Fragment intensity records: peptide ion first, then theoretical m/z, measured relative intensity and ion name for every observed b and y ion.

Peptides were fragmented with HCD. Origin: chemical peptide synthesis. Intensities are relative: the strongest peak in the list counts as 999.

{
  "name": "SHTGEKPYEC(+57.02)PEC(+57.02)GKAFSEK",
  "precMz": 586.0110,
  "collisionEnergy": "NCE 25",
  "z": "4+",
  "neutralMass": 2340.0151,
  "peaks": [[147.113, 88, "y(1)"], [225.098, 678, "b(2)"], [276.155, 12, "y(2)"], [326.146, 110, "b(3)"], [363.187, 13, "y(3)"], [369.182, 20, "b(7)^2"], [450.714, 22, "b(8)^2"], [463.724, 86, "y(8)^2"], [512.210, 37, "b(5)"], [515.235, 27, "b(9)^2"], [567.913, 250, "y(14)^3"], [576.771, 145, "y(10)^2"], [581.293, 145, "y(5)"], [595.251, 81, "b(10)^2"], [610.611, 33, "y(15)^3"], [640.305, 50, "b(6)"], [656.787, 67, "y(11)^2"], [672.633, 229, "y(17)^3"], [706.315, 999, "y(18)^3"], [708.298, 57, "b(12)^2"], [721.308, 66, "y(12)^2"], [732.310, 49, "b(19)^3"], [766.409, 26, "y(7)"], [788.314, 24, "b(13)^2"], [802.840, 26, "y(13)^2"], [816.825, 29, "b(14)^2"], [851.366, 102, "y(14)^2"], [926.440, 15, "y(8)"], [1152.535, 13, "y(10)"]]
}

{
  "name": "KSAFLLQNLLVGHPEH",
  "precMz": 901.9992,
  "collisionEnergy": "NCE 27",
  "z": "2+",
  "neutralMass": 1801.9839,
  "peaks": [[156.077, 74, "y(1)"], [216.134, 5, "b(2)"], [285.119, 11, "y(2)"], [287.171, 10, "b(3)"], [382.172, 250, "y(3)"], [434.240, 21, "b(4)"], [519.231, 19, "y(4)"], [547.324, 48, "b(5)"], [576.253, 111, "y(5)"], [628.841, 3, "y(11)^2"], [660.408, 55, "b(6)"], [675.321, 55, "y(6)"], [685.383, 2, "y(12)^2"], [711.417, 20, "b(13)^2"], [758.917, 7, "y(13)^2"], [759.943, 5, "b(14)^2"], [788.405, 43, "y(7)"], [794.436, 15, "y(14)^2"], [824.464, 87, "b(15)^2"], [837.952, 27, "y(15)^2"], [902.509, 999, "b(8)"], [1015.532, 53, "y(9)"], [1128.678, 28, "b(10)"], [1143.591, 38, "y(10)"], [1227.746, 38, "b(11)"], [1256.675, 38, "y(11)"], [1284.767, 11, "b(12)"], [1369.759, 12, "y(12)"], [1421.826, 26, "b(13)"]]
}

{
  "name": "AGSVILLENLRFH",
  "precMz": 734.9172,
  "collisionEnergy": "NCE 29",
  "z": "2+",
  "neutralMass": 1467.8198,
  "peaks": [[129.066, 17, "b(2)"], [156.077, 237, "y(1)"], [216.098, 169, "b(3)"], [303.145, 125, "y(2)"], [315.166, 458, "b(4)"], [428.250, 349, "b(5)"], [459.246, 146, "y(3)"], [464.754, 46, "y(7)^2"], [521.296, 108, "y(8)^2"], [541.334, 172, "b(6)"], [572.330, 87, "y(4)"], [577.838, 183, "y(9)^2"], [583.848, 10, "b(11)^2"], [627.372, 63, "y(10)^2"], [654.419, 37, "b(7)"], [670.888, 57, "y(11)^2"], [686.373, 293, "y(5)"], [699.399, 36, "y(12)^2"], [783.461, 19, "b(8)"], [815.416, 698, "y(6)"], [897.504, 11, "b(9)"], [928.500, 906, "y(7)"], [1010.588, 16, "b(10)"], [1041.584, 999, "y(8)"], [1154.668, 441, "y(9)"], [1166.689, 108, "b(11)"], [1253.736, 21, "y(10)"], [1313.758, 94, "b(12)"]]
}

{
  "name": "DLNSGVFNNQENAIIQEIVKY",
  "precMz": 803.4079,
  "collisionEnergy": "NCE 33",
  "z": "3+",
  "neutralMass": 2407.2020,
  "peaks": [[182.081, 311, "y(1)"], [229.118, 597, "b(2)"], [310.176, 999, "y(2)"], [343.161, 247, "b(3)"], [409.245, 291, "y(3)"], [430.193, 124, "b(4)"], [487.215, 265, "b(5)"], [522.329, 183, "y(4)"], [586.283, 338, "b(6)"], [651.371, 229, "y(5)"], [733.352, 65, "b(7)"], [779.430, 402, "y(6)"], [781.415, 86, "y(13)^2"], [892.514, 686, "y(7)"], [1005.598, 287, "y(8)"], [1190.678, 249, "y(10)"]]
}

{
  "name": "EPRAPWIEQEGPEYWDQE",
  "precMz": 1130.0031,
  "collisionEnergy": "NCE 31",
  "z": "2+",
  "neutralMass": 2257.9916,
  "peaks": [[148.060, 75, "y(1)"], [227.103, 511, "b(2)"], [276.119, 848, "y(2)"], [383.204, 360, "b(3)"], [391.146, 498, "y(3)"], [454.241, 561, "b(4)"], [551.294, 46, "b(5)"], [577.225, 669, "y(4)"], [647.315, 52, "b(11)^2"], [695.841, 54, "b(12)^2"], [737.373, 390, "b(6)"], [740.289, 313, "y(5)"], [760.362, 114, "b(13)^2"], [841.894, 124, "b(14)^2"], [850.457, 999, "b(7)"], [934.934, 81, "b(15)^2"], [966.384, 308, "y(7)"], [979.500, 669, "b(8)"], [992.447, 61, "b(16)^2"], [1023.405, 399, "y(8)"], [1056.477, 42, "b(17)^2"], [1107.558, 538, "b(9)"], [1152.448, 104, "y(9)"], [1236.601, 652, "b(10)"], [1293.622, 462, "b(11)"], [1390.675, 187, "b(12)"], [1519.718, 411, "b(13)"], [1682.781, 243, "b(14)"], [1983.887, 65, "b(16)"]]
}

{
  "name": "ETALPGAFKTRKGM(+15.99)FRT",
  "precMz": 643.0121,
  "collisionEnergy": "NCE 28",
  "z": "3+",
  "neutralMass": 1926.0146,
  "peaks": [[120.066, 13, "y(1)"], [231.098, 44, "b(2)"], [276.167, 5, "y(2)"], [302.135, 148, "b(3)"], [415.219, 35, "b(4)"], [512.271, 4, "b(5)"], [570.819, 6, "y(9)^2"], [644.353, 19, "y(10)^2"], [679.872, 9, "y(11)^2"], [708.382, 53, "y(12)^2"], [756.909, 999, "y(13)^2"], [813.451, 66, "y(14)^2"], [848.969, 115, "y(15)^2"], [899.493, 7, "y(16)^2"]]
}

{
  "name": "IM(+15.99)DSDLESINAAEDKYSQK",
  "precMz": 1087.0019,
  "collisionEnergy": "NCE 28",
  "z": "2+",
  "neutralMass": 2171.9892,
  "peaks": [[147.113, 73, "y(1)"], [261.127, 293, "b(2)"], [275.171, 111, "y(2)"], [362.203, 480, "y(3)"], [376.154, 269, "b(3)"], [463.186, 138, "b(4)"], [525.267, 355, "y(4)"], [578.213, 727, "b(5)"], [653.362, 571, "y(5)"], [691.297, 228, "b(6)"], [768.389, 384, "y(6)"], [798.399, 148, "y(14)^2"], [820.339, 330, "b(7)"], [855.913, 28, "y(15)^2"], [897.431, 410, "y(7)"], [899.429, 369, "y(16)^2"], [907.371, 131, "b(8)"], [949.920, 33, "b(17)^2"], [956.942, 289, "y(17)^2"], [968.468, 499, "y(8)"], [1013.949, 94, "b(18)^2"], [1020.455, 117, "b(9)"], [1030.460, 221, "y(18)^2"], [1039.505, 409, "y(9)"], [1134.498, 32, "b(10)"], [1153.548, 999, "y(10)"], [1205.535, 62, "b(11)"], [1266.632, 262, "y(11)"], [1353.664, 632, "y(12)"], [1482.707, 227, "y(13)"], [1520.642, 32, "b(14)"], [1595.791, 95, "y(14)"], [1912.877, 26, "y(17)"]]
}

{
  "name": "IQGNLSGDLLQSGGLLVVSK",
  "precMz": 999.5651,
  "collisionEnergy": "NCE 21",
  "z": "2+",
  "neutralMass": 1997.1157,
  "peaks": [[147.113, 122, "y(1)"], [234.145, 683, "y(2)"], [333.213, 999, "y(3)"], [432.282, 495, "y(4)"], [526.298, 435, "b(5)"], [545.366, 263, "y(5)"], [613.330, 135, "b(6)"], [670.352, 93, "b(7)"], [715.471, 131, "y(7)"], [772.493, 318, "y(8)"], [785.379, 264, "b(8)"], [793.462, 77, "y(16)^2"], [859.525, 619, "y(9)"], [898.463, 297, "b(9)"], [987.583, 706, "y(10)"], [1011.547, 314, "b(10)"], [1100.667, 560, "y(11)"], [1139.605, 327, "b(11)"], [1213.751, 216, "y(12)"], [1226.638, 177, "b(12)"], [1328.778, 110, "y(13)"], [1385.800, 407, "y(14)"], [1453.765, 121, "b(15)"], [1472.832, 607, "y(15)"], [1566.849, 182, "b(16)"], [1665.917, 266, "b(17)"], [1764.985, 167, "b(18)"]]
}

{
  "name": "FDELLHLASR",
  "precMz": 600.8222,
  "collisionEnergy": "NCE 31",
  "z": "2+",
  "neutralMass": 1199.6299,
  "peaks": [[175.119, 81, "y(1)"], [262.151, 91, "y(2)"], [263.103, 422, "b(2)"], [292.169, 214, "y(5)^2"], [333.188, 236, "y(3)"], [348.711, 112, "y(6)^2"], [392.145, 574, "b(3)"], [405.253, 103, "y(7)^2"], [446.272, 407, "y(4)"], [469.775, 235, "y(8)^2"], [505.229, 233, "b(4)"], [527.288, 212, "y(9)^2"], [583.331, 999, "y(5)"], [618.313, 35, "b(5)"], [696.415, 659, "y(6)"], [755.372, 94, "b(6)"], [809.499, 225, "y(7)"], [868.456, 48, "b(7)"], [938.542, 188, "y(8)"], [1026.526, 6, "b(9)"], [1053.569, 132, "y(9)"]]
}

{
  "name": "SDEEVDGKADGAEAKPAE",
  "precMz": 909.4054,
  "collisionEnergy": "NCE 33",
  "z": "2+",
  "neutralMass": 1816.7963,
  "peaks": [[148.060, 27, "y(1)"], [203.066, 206, "b(2)"], [219.098, 166, "y(2)"], [316.150, 999, "y(3)"], [332.109, 252, "b(3)"], [444.245, 122, "y(4)"], [461.151, 323, "b(4)"], [515.282, 47, "y(5)"], [543.775, 6, "y(11)^2"], [552.228, 2, "b(11)^2"], [560.220, 62, "b(5)"], [572.286, 45, "y(12)^2"], [587.747, 3, "b(12)^2"], [629.799, 18, "y(13)^2"], [644.325, 18, "y(6)"], [652.268, 3, "b(13)^2"], [675.247, 28, "b(6)"], [679.333, 17, "y(14)^2"], [715.362, 11, "y(7)"], [732.268, 15, "b(7)"], [743.855, 9, "y(15)^2"], [772.384, 42, "y(8)"], [800.360, 22, "b(16)^2"], [808.376, 13, "y(16)^2"], [835.879, 5, "b(17)^2"], [860.363, 18, "b(8)"], [865.889, 2, "y(17)^2"], [887.411, 24, "y(9)"], [931.400, 51, "b(9)"], [958.448, 43, "y(10)"], [1046.427, 56, "b(10)"], [1086.543, 10, "y(11)"], [1103.449, 10, "b(11)"], [1143.564, 38, "y(12)"], [1174.486, 23, "b(12)"], [1258.591, 54, "y(13)"], [1303.528, 37, "b(13)"], [1357.659, 19, "y(14)"], [1374.566, 52, "b(14)"], [1486.702, 4, "y(15)"], [1502.661, 71, "b(15)"]]
}